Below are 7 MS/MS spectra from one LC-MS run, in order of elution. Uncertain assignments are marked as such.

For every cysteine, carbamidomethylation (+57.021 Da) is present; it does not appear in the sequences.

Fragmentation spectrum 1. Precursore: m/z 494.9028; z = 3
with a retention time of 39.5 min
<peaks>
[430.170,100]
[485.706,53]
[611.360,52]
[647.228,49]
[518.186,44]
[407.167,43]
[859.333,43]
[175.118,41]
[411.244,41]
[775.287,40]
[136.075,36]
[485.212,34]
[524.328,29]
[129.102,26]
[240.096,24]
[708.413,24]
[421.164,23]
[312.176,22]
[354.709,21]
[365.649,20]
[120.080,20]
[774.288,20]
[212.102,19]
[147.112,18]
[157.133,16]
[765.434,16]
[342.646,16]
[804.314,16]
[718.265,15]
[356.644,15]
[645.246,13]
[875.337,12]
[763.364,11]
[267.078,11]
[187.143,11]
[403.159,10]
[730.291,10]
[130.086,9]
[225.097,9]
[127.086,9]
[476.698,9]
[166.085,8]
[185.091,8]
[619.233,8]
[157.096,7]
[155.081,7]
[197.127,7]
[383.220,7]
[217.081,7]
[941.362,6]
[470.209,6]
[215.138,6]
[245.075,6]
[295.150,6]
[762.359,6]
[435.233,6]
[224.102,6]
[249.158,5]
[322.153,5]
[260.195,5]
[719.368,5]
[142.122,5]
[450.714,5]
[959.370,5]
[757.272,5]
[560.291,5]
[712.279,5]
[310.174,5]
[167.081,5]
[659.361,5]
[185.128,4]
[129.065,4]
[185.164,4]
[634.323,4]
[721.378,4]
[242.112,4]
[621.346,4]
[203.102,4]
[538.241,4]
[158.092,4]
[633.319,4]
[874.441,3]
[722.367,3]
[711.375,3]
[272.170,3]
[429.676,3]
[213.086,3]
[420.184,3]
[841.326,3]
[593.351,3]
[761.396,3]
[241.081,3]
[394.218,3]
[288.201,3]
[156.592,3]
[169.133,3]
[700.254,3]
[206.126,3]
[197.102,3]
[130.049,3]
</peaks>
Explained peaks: y1 175.118, y2 312.176, y2++ 156.592, y3 411.244, y3++ 206.126, y4 524.328, y5 611.360, y6 708.413, y6++ 354.709, y7 765.434, y7++ 383.220, b4 518.186, b5 647.228, b6 718.265, b7 775.287, b9 959.370, y1-NH3 158.092, y2-NH3 295.150, y3-NH3 394.218, y5-H2O 593.351, b2-H2O 240.096, b2-NH3 241.081, b3-H2O 403.159, b6-H2O 700.254, b7-H2O 757.272, b9-H2O 941.362, a5 619.233, internal GP-CO 127.086, internal AG 129.065, internal GP 155.081, internal PS-CO 157.096, internal PS-H2O 167.081, internal PS 185.091, internal GPS-H2O 224.102, internal GPS 242.112, imm. Y 136.075
Leading candidate: QEYD(-h2o)EAGPSIVHR (prob. 60%) / QEYDE(-h2o)AGPSIVHR (prob. 25%) / another sequence or form (prob. 15%)
Positional isomers that this scan does not fully resolve.

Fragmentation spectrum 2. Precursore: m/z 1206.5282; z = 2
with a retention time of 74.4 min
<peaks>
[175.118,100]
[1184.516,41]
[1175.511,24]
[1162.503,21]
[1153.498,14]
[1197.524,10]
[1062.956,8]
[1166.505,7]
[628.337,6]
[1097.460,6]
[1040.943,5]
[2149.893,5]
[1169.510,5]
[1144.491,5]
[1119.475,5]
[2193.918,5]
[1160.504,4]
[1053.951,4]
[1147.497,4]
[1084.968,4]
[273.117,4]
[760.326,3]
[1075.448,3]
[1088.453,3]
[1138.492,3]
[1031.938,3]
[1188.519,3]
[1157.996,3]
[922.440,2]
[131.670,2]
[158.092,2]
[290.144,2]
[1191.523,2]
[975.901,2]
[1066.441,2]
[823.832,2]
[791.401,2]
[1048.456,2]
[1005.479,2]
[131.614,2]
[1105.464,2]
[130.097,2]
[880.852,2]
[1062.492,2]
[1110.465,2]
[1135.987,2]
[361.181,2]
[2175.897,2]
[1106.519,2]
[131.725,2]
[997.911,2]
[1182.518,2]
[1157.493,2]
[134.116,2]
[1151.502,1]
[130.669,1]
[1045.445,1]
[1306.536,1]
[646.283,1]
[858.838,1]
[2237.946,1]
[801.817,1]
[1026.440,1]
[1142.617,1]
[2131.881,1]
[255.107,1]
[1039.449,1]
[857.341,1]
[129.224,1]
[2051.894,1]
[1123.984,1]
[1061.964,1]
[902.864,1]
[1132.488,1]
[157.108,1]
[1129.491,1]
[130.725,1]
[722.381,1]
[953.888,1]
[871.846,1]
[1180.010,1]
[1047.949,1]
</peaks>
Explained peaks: y1 175.118, y2 290.144, y3 361.181, y6 628.337, y7 791.401, y8 922.440, b7 857.341, b19 2051.894, b19++ 1026.440, b20++ 1061.964, b21 2237.946, b21++ 1119.475, y1-H2O 157.108, y1-NH3 158.092, y2-NH3 273.117, y9-H2O 1005.479, y10-H2O 1106.519, b21-H2O++ 1110.465, parent-H2O++ 1197.524
Leading candidate: KDLYANNVMSGGTTMYPGIADR with a calcium ion in place of two protons (+37.947 Da); the site is not settled (prob. 40%) / another sequence or form (prob. 60%)

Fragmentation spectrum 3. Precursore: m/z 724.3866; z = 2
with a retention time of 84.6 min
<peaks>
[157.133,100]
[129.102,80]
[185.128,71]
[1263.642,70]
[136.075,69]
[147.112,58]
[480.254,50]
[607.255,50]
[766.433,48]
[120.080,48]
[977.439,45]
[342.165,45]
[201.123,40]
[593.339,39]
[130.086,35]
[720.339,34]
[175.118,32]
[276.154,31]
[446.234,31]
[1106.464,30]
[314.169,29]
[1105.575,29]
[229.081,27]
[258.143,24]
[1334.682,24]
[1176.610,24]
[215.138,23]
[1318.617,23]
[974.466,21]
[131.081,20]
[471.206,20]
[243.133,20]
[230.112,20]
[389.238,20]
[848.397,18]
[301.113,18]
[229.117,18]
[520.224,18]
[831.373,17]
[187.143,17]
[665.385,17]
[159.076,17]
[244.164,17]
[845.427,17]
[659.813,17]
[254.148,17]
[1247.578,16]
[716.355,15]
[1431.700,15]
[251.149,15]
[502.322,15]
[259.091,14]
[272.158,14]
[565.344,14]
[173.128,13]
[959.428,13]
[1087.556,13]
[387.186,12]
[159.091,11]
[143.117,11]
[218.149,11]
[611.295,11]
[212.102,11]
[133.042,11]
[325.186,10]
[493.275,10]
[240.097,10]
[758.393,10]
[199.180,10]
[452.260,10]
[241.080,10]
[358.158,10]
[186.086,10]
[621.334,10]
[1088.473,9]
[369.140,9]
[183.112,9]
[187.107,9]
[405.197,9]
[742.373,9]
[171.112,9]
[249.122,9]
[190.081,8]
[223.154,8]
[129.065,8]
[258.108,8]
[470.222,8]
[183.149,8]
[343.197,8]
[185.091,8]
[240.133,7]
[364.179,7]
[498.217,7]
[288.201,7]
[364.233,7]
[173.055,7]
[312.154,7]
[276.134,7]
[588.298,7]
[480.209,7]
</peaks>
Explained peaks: y1 147.112, y2 276.154, y3 389.238, y4 502.322, y5 665.385, y6 766.433, y9 1105.575, y10 1176.610, y11 1263.642, y12 1334.682, b2 185.128, b3 272.158, b4 343.197, y1-H2O 129.102, y1-NH3 130.086, y2-H2O 258.143, y9-H2O 1087.556, b3-H2O 254.148, b4-H2O 325.186, a2 157.133, a3 244.164, internal ASA-H2O 212.102, internal ASA 230.112, imm. Y 136.075
Leading candidate: LASAD(-h2o)IETYLLEK (prob. 65%) / LASADIE(-h2o)TYLLEK (prob. 20%) / another sequence or form (prob. 15%)
Positional isomers that this scan does not fully resolve.

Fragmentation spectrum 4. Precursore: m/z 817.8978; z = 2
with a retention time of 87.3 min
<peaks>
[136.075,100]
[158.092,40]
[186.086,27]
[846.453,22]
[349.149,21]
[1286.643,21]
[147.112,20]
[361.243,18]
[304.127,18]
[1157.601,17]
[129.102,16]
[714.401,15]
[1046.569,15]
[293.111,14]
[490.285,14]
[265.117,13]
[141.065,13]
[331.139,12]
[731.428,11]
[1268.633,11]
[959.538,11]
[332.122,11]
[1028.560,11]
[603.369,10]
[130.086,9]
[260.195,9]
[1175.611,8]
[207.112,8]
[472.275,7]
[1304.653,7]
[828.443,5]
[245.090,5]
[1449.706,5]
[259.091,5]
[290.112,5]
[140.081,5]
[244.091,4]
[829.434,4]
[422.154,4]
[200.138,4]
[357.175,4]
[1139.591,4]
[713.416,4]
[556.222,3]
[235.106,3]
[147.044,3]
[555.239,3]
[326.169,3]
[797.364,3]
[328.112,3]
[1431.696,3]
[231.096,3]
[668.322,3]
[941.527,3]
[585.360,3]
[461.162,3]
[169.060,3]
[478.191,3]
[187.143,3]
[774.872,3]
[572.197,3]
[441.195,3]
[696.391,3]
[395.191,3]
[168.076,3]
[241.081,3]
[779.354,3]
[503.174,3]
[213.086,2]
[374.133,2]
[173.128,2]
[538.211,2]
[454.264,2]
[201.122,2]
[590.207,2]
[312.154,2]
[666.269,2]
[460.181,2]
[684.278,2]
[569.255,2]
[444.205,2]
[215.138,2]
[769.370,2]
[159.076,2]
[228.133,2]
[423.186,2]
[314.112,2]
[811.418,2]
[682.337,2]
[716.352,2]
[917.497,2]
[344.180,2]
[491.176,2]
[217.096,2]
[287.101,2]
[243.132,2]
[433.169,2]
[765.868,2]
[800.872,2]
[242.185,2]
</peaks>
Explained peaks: y1 147.112, y2 260.195, y3 361.243, y4 490.285, y5 603.369, y6 731.428, y7 846.453, y8 959.538, y9 1046.569, y10 1157.601, y11 1286.643, y12 1449.706, b2 186.086, b3 349.149, b4 478.191, y1-H2O 129.102, y1-NH3 130.086, y2-H2O 242.185, y4-H2O 472.275, y5-H2O 585.360, y6-H2O 713.416, y6-NH3 714.401, y7-H2O 828.443, y7-NH3 829.434, y8-H2O 941.527, y9-H2O 1028.560, y10-H2O 1139.591, y11-H2O 1268.633, y12-H2O 1431.696, y12-H2O++ 716.352, b2-H2O 168.076, b2-NH3 169.060, b3-H2O 331.139, b3-NH3 332.122, b4-H2O 460.181, b4-NH3 461.162, b5-NH3 572.197, a2 158.092, internal SL-CO 173.128, internal TL-CO 187.143, internal SL 201.122, internal AY-CO 207.112, internal EE(-h2o)-CO 213.086, internal TL 215.138, internal ET 231.096, internal AY 235.106, internal EE(-h2o) 241.081, internal LE 243.132, internal DQ 244.091, internal YE-CO 265.117, internal YE 293.111, internal E(-h2o)SL 312.154, internal LET-H2O 326.169, internal EE(-h2o)S 328.112, internal LET 344.180, internal LDQ 357.175, internal EE(-h2o)SL 441.195, internal SLDQ 444.205, internal YEE(-h2o)S 491.176, imm. Y 136.075
Leading candidate: NAYEE(-h2o)SLDQLETLK (prob. 80%) / NAYEES(-h2o)LDQLETLK (prob. 10%)
Positional isomers that this scan does not fully resolve.

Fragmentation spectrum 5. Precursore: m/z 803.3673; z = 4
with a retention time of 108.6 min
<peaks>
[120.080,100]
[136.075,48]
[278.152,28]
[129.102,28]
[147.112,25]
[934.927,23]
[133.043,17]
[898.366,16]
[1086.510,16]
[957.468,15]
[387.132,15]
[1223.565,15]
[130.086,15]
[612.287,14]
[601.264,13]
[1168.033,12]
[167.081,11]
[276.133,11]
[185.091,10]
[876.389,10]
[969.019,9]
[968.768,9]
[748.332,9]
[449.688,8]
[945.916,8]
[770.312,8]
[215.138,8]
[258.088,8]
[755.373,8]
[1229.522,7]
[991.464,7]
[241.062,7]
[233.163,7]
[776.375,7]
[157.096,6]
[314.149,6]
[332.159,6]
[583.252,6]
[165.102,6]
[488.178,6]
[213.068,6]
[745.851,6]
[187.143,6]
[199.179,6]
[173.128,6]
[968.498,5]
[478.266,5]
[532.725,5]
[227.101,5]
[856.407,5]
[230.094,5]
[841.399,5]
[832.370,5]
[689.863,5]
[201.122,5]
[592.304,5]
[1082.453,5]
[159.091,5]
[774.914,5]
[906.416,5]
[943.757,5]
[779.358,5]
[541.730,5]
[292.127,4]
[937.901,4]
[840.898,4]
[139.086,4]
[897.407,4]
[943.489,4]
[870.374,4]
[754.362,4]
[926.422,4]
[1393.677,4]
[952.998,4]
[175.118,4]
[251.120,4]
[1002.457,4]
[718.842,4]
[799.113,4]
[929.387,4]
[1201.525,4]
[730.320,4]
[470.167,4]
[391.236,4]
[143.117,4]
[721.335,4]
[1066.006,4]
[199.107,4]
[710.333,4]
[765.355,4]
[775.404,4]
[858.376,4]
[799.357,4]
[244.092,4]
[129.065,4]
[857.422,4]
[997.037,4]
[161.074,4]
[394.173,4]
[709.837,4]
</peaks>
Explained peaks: no assignments
Leading candidate: no reliable match

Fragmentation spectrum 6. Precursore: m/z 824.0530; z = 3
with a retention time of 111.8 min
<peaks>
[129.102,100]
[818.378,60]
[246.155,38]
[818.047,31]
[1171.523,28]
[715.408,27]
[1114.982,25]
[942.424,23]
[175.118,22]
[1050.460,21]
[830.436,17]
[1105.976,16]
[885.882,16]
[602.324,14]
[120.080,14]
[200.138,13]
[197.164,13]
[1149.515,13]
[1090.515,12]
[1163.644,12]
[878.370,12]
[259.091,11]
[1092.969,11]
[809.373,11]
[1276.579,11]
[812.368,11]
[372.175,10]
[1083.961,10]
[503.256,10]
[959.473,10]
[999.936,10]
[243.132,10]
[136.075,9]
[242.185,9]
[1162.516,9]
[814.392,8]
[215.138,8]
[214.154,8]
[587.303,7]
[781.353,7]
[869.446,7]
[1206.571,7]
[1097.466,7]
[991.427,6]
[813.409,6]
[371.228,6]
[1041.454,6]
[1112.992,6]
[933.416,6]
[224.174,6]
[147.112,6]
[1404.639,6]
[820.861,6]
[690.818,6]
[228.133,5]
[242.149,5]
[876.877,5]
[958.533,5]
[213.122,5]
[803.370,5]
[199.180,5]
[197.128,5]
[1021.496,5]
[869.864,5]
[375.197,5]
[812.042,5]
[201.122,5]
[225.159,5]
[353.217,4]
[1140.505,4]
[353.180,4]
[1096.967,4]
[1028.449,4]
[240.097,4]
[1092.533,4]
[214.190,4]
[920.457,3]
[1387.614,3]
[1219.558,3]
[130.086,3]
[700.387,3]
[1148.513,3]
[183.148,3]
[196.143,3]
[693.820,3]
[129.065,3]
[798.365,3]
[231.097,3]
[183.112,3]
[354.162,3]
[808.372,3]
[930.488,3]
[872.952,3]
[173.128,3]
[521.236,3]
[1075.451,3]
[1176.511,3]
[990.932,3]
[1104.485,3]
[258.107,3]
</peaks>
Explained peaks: no assignments
Leading candidate: unknown

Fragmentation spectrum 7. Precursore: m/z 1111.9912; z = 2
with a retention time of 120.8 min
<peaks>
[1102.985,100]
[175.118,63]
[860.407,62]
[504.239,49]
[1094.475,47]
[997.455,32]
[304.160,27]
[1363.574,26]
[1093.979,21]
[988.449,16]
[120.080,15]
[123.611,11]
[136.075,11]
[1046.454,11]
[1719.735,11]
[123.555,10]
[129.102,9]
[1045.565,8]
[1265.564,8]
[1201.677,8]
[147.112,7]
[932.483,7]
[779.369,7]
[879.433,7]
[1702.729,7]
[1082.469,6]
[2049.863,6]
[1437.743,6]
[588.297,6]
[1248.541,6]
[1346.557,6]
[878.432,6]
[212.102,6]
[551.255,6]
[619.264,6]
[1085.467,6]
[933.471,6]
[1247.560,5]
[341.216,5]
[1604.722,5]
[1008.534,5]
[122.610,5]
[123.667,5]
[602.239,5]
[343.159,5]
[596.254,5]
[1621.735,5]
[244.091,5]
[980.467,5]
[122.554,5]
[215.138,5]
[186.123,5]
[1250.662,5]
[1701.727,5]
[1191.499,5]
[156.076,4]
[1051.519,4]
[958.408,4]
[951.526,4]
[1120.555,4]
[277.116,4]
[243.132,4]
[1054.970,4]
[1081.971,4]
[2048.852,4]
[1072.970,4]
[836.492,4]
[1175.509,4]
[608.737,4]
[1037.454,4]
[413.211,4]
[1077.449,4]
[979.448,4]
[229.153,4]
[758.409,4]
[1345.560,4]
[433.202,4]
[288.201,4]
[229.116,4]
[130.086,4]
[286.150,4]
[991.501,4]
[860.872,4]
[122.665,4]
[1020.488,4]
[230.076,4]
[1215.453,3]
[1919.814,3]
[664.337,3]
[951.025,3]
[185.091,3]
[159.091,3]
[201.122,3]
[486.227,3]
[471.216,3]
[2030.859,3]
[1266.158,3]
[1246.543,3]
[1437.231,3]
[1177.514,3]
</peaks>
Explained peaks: no assignments
Leading candidate: not identified

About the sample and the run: Organism of origin: Mus musculus. Sample details: strain: C57BL/6J; material: quadriceps muscle; extract: multiplexed kinase inhibitor bead enrichment. enzyme=trypsin. Instrument = Q Exactive HF; fragmentation = HCD.